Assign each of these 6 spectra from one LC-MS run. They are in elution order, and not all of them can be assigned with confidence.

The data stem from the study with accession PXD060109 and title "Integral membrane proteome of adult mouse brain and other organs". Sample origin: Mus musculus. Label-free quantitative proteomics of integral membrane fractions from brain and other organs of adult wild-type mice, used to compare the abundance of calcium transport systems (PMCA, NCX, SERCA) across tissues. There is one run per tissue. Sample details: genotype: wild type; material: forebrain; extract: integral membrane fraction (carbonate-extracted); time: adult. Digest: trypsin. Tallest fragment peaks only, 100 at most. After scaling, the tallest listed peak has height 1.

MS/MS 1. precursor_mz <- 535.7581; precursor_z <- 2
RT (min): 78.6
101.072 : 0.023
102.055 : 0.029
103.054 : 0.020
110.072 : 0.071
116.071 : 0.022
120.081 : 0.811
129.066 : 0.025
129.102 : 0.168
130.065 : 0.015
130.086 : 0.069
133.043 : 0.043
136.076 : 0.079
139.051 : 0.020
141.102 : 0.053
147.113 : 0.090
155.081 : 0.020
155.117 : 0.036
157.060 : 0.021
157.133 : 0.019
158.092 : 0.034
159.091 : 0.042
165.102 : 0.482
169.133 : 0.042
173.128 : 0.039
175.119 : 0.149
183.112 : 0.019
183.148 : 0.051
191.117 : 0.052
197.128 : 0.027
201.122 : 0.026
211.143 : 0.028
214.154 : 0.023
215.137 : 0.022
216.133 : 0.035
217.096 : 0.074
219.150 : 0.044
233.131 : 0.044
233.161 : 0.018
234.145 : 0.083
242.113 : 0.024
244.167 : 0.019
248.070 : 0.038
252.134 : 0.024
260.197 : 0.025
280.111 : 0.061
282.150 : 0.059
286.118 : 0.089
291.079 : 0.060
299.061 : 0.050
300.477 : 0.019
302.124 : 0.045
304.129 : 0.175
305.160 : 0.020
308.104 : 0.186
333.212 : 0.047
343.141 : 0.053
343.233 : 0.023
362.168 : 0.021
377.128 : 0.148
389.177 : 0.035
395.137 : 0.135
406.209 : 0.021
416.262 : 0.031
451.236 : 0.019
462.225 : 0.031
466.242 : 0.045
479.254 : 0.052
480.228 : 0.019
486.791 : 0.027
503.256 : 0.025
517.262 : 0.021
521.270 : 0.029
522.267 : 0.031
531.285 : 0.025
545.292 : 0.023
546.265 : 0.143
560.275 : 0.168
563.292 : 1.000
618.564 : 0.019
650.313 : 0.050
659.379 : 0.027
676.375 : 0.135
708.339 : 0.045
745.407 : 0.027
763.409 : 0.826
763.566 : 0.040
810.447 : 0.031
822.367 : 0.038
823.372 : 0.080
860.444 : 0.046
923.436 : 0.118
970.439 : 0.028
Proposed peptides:
#1 FC[Carbamidomethyl]SLPGSFR, 99%
Theoretical neutral mass: 1069.5015 Da | Error: +0.1 ppm
Peak assignments: y5 at 563.292; y7 at 763.409; immonium F at 120.081; b2 at 308.104; y1 at 175.119; b3-H2O at 377.128; y5-NH3 at 546.265; b3 at 395.137; y6 at 676.375; y8 at 923.436; a2 at 280.111; y5(2+) at 282.150; internal LP-CO at 183.148; y4 at 466.242; immonium C(cam) at 133.043; internal SL-CO at 173.128; internal C[Carbamidomethyl]S at 248.070; y1-NH3 at 158.092; y8(2+) at 462.225; internal LP at 211.143; internal SL at 201.122; internal PGS at 242.113; y2-NH3 at 305.160; internal PG at 155.081; internal SL-H2O at 183.112

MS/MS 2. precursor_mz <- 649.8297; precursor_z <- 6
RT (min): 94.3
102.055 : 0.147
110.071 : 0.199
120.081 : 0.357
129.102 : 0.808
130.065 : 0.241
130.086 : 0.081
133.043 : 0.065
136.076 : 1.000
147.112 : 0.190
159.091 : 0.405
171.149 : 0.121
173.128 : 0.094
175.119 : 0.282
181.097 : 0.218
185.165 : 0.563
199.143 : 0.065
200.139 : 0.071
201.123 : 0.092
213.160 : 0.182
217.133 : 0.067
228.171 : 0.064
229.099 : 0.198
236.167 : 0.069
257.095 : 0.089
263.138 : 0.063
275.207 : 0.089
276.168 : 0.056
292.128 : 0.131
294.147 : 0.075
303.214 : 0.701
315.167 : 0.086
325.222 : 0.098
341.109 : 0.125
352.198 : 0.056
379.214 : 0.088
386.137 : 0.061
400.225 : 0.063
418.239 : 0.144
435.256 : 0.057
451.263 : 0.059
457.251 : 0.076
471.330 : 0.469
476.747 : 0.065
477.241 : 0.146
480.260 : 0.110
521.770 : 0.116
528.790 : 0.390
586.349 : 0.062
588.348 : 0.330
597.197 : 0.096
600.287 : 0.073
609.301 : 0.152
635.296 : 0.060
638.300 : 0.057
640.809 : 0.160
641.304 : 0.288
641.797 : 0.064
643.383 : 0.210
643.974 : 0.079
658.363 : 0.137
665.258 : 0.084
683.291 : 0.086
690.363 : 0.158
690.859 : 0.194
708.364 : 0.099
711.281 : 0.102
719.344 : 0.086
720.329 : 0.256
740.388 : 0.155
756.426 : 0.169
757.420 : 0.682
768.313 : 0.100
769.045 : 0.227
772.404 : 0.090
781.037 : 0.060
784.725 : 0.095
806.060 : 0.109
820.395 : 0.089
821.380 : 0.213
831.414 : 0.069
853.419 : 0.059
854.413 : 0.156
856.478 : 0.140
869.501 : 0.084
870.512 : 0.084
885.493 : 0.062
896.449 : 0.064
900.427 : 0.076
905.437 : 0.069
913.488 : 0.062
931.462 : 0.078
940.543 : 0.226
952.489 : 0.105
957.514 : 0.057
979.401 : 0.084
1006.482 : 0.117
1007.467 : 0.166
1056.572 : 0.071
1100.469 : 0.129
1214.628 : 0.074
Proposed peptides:
#1 IVTIHQEPFVYVKPTMSDGTC[Carbamidomethyl]KEEFTVNGDPVKK, 60%
Peak assignments: immonium Y at 136.076; y1-H2O at 129.102; y7 at 757.420; a2 at 185.165; y4 at 471.330; immonium F at 120.081; y6 at 643.383; immonium H at 110.071; y1 at 147.112; b2 at 213.160; y7-NH3 at 740.388; immonium E at 102.055; y8 at 856.478; internal VKP at 325.222; y2 at 275.207; y7(2+) at 379.214; internal TVN at 315.167; y1-NH3 at 130.086; y4(2+) at 236.167; immonium C(cam) at 133.043; y5 at 586.349; internal VTIH at 451.263; internal TIH at 352.198

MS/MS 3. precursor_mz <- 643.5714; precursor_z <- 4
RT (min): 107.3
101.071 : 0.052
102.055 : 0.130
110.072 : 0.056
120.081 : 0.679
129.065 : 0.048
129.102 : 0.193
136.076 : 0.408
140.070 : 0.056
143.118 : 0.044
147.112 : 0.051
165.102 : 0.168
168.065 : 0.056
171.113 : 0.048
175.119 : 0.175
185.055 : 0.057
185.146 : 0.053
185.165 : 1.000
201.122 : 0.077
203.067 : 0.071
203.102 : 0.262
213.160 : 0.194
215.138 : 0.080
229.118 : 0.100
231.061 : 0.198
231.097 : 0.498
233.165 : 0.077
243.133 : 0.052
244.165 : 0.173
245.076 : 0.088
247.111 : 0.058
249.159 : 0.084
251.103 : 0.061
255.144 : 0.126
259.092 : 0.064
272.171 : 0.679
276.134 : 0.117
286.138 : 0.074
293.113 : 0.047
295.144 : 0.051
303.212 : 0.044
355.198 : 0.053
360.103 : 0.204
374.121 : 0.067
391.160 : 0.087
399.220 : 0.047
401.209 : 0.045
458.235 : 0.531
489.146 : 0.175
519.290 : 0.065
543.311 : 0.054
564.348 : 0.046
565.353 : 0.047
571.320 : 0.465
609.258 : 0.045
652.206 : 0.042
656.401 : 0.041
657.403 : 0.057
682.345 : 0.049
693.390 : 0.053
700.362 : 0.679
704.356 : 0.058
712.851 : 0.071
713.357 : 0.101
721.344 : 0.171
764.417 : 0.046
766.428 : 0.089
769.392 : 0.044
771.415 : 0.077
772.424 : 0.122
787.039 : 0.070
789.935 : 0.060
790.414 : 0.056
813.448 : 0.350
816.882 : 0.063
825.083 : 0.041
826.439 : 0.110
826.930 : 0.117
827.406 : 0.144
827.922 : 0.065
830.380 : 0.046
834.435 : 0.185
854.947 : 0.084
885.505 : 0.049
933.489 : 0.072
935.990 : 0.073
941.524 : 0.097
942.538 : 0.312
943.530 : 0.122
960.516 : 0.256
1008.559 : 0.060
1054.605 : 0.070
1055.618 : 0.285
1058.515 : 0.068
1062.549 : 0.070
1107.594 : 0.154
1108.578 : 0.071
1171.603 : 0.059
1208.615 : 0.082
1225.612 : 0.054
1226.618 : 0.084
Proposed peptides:
#1 VIDDEEYEKNKTFFIEIGEPR, 99%
Theoretical neutral mass: 2570.2540 Da | Error: +0.9 ppm
Peak assignments: a2 at 185.165; immonium F at 120.081; y2 at 272.171; y6 at 700.362; y4 at 458.235; internal EE-CO at 231.097; y5 at 571.320; immonium Y at 136.076; y7 at 813.448; y8 at 960.516; internal DDE at 360.103; internal DD at 231.061; b2 at 213.160; internal DDEE at 489.146; y1 at 175.119; y9 at 1107.594; immonium E at 102.055; y2-NH3 at 255.144; internal ID at 229.118; internal DE at 245.076; internal IE-CO at 215.138; internal ID-CO at 201.122; y15(2+) at 935.990; internal DD-CO at 203.067; y19(3+) at 787.039; internal DEE at 374.121; internal EE at 259.092; y13(2+) at 789.935; internal IE at 243.133; internal FF at 295.144; y6-H2O at 682.345; internal IG at 171.113; internal EY at 293.113; y3 at 401.209; internal IG-CO at 143.118

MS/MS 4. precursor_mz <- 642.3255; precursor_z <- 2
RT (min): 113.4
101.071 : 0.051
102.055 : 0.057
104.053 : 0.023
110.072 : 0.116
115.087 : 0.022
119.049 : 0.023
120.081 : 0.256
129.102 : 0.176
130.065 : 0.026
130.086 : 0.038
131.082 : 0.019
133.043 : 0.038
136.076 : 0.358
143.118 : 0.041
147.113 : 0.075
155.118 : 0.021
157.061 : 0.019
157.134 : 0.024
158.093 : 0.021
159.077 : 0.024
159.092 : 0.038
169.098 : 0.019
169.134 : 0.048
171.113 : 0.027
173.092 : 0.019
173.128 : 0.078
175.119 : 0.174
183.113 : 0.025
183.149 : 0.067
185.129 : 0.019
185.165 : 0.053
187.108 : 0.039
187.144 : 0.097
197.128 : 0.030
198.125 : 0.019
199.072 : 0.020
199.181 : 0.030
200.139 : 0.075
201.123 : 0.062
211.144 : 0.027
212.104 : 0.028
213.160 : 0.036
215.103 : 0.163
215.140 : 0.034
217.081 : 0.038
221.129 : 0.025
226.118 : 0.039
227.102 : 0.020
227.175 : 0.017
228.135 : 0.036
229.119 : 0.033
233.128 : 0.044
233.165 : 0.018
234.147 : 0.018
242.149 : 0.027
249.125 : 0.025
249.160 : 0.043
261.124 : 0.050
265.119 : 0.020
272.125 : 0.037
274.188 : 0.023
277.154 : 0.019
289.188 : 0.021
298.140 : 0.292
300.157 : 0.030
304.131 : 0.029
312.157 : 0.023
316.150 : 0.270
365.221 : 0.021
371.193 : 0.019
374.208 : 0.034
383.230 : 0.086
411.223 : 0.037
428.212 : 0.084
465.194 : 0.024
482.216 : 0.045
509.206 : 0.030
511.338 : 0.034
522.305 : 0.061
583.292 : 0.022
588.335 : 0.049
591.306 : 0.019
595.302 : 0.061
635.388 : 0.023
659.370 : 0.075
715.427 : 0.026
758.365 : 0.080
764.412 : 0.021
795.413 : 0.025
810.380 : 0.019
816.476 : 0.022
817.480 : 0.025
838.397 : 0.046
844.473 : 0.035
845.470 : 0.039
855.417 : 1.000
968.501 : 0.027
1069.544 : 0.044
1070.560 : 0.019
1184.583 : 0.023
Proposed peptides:
#1 VDTIPYLFC[Carbamidomethyl]R, 99%
Theoretical neutral mass: 1282.6380 Da | Error: -1.2 ppm
Peak assignments: y6 at 855.417; immonium Y at 136.076; b3-H2O at 298.140; b3 at 316.150; immonium F at 120.081; y1 at 175.119; b2 at 215.103; internal TI-CO at 187.144; y6(2+) at 428.212; y5 at 758.365; internal IP-CO at 183.149; y4 at 595.302; internal PY at 261.124; y6-NH3 at 838.397; y3 at 482.216; y8 at 1069.544; internal PY-CO at 233.128; internal YL-CO at 249.160; a2 at 187.108; immonium C(cam) at 133.043; internal DT at 217.081; b4-H2O at 411.223; internal TI at 215.140; internal IPY at 374.208; internal TI-H2O at 197.128; internal IP at 211.144; y7 at 968.501; y3-NH3 at 465.194; y9 at 1184.583; y1-NH3 at 158.093; internal DT-H2O at 199.072; internal YL at 277.154

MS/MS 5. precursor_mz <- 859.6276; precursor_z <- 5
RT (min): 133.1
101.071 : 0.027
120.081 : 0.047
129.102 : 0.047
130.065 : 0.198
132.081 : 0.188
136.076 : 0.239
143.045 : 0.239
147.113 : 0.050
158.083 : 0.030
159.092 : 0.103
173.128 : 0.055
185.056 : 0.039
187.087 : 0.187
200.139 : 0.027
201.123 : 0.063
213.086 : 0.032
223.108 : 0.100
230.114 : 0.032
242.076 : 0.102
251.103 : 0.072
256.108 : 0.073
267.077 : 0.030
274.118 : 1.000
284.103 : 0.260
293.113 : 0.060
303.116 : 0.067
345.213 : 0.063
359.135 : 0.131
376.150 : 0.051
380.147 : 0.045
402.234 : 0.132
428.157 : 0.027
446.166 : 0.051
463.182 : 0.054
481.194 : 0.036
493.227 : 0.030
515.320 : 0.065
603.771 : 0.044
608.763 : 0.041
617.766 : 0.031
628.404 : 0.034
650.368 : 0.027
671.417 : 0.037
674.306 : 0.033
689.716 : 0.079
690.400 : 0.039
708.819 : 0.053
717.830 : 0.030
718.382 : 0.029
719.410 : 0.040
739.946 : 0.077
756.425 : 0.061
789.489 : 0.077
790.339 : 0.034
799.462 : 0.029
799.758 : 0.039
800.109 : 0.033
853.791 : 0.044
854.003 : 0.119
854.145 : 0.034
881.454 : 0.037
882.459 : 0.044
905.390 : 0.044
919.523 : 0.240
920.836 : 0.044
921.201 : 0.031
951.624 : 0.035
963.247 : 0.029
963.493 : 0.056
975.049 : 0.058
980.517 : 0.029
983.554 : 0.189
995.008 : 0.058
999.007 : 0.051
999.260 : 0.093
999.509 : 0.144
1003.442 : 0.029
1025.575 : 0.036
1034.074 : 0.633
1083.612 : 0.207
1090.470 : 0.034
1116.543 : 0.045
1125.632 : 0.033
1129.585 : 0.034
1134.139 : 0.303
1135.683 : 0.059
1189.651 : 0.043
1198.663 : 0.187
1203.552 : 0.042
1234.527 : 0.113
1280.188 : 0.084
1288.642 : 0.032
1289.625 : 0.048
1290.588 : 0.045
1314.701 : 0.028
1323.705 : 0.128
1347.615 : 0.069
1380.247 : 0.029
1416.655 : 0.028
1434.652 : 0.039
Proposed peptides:
#1 DWGSSSGSQGREDSVLSYETVTQMEVHYARPIIILGPTK, 99%
Theoretical neutral mass: 4293.1012 Da | Error: +0.1 ppm
Peak assignments: a2 at 274.118; y18(2+) at 1034.074; y20(2+) at 1134.139; b2-H2O at 284.103; y16(2+) at 919.523; immonium Y at 136.076; y19(2+) at 1083.612; y17(2+) at 983.554; y21(2+) at 1198.663; y4 at 402.234; b3 at 359.135; y23(2+) at 1323.705; y15(2+) at 854.003; immonium W at 159.092; internal SY-CO at 223.108; y22(2+) at 1280.188; y18(3+) at 689.716; y13(2+) at 739.946; y14(2+) at 789.489; internal SY at 251.103; y5 at 515.320; internal LS at 201.123; y3 at 345.213; y20(3+) at 756.425; internal YE at 293.113; y17-NH3(2+) at 975.049; internal LS-CO at 173.128; b4 at 446.166; y1 at 147.113; y1-H2O at 129.102; internal SYE at 380.147; y22(3+) at 853.791; y21-H2O(2+) at 1189.651; y12(2+) at 671.417; internal SYET at 481.194; y9 at 951.624; y6 at 628.404; y20-NH3(2+) at 1125.632; internal TQ at 230.114; b12(2+) at 617.766; internal LSYE at 493.227; y24(2+) at 1380.247; y23-H2O(2+) at 1314.701; b4-H2O at 428.157; immonium Q at 101.071

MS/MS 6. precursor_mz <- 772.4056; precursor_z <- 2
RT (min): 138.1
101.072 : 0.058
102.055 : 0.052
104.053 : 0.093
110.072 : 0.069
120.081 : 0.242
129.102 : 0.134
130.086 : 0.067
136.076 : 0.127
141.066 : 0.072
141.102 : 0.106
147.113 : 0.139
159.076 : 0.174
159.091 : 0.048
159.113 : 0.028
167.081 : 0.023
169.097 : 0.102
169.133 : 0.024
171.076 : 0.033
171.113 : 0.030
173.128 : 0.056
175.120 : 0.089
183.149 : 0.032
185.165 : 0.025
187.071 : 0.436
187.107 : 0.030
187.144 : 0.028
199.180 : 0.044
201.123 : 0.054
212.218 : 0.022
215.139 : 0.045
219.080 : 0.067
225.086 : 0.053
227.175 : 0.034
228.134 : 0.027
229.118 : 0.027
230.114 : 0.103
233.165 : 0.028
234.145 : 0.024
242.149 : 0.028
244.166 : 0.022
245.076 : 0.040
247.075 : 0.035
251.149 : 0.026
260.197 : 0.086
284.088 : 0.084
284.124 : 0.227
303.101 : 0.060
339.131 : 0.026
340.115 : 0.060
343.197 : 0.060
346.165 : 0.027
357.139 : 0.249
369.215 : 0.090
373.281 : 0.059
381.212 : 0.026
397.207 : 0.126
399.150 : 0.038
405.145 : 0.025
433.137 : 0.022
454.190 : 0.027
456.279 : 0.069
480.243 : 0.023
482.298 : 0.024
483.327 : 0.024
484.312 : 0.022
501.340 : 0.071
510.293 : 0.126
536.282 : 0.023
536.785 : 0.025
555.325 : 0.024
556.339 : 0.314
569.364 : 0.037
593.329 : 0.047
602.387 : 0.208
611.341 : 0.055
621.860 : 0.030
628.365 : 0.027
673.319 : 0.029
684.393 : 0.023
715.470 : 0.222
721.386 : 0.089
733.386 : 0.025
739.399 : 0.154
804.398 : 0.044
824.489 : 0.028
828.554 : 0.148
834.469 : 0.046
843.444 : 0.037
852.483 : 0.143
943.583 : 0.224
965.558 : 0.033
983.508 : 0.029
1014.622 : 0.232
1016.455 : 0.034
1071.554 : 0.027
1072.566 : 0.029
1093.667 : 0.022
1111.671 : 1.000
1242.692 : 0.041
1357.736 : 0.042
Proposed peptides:
#1 GEDMPADILTQILK, 99%
Theoretical neutral mass: 1542.7963 Da | Error: +0.2 ppm
Peak assignments: y10 at 1111.671; b2 at 187.071; y10(2+) at 556.339; y9 at 1014.622; internal PAD at 284.124; y8 at 943.583; y6 at 715.470; y5 at 602.387; a2 at 159.076; y7 at 828.554; y1 at 147.113; y1-H2O at 129.102; internal PADI at 397.207; internal PADIL at 510.293; internal PA-CO at 141.102; internal TQ at 230.114; internal PA at 169.097; immonium M at 104.053; y2 at 260.197; b3-H2O at 284.088; y4 at 501.340; internal ILTQ at 456.279; internal DM-CO at 219.080; y1-NH3 at 130.086; internal LTQ at 343.197; y3 at 373.281; immonium Q at 101.072; internal PADILT at 611.341; internal DI-CO at 201.123; immonium E at 102.055; internal LT at 215.139; internal IL-CO at 199.180; y12 at 1357.736; internal ED at 245.076; internal DM at 247.075; internal IL at 227.175; y11(2+) at 621.860; internal QI at 242.149; internal LT-CO at 187.144; internal DI at 229.118; a4 at 405.145; y4-H2O at 483.327; y4-NH3 at 484.312; y10-H2O at 1093.667; b4 at 433.137